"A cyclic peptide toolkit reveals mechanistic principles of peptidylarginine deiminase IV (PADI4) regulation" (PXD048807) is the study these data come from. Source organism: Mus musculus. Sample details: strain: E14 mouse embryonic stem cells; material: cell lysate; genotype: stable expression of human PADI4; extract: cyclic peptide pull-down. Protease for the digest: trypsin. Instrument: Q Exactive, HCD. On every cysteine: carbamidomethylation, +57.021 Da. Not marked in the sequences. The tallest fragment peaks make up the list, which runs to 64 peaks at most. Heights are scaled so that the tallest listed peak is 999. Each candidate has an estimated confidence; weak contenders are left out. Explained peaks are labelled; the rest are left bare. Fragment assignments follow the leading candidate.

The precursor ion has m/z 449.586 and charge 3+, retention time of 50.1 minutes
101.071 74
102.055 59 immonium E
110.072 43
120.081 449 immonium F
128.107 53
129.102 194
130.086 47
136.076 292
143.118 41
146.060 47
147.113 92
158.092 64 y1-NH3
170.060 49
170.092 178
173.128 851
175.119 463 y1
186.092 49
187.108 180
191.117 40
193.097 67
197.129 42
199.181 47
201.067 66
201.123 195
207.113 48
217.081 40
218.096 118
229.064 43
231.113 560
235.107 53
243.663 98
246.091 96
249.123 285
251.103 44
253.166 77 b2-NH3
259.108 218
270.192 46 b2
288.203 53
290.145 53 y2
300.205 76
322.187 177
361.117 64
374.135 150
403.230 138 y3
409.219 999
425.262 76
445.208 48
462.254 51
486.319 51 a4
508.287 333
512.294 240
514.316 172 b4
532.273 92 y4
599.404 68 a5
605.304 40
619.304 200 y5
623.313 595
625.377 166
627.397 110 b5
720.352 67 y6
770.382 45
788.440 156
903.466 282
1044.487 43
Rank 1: IRPFLTSELDR
Reliability: 99%
PTMs: none | Theoretical neutral mass: 1345.7354 Da | Intensity explained: 21% | Bonds covered: 8 of 10 | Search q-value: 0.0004 | Neutral mass: 1345.736 Da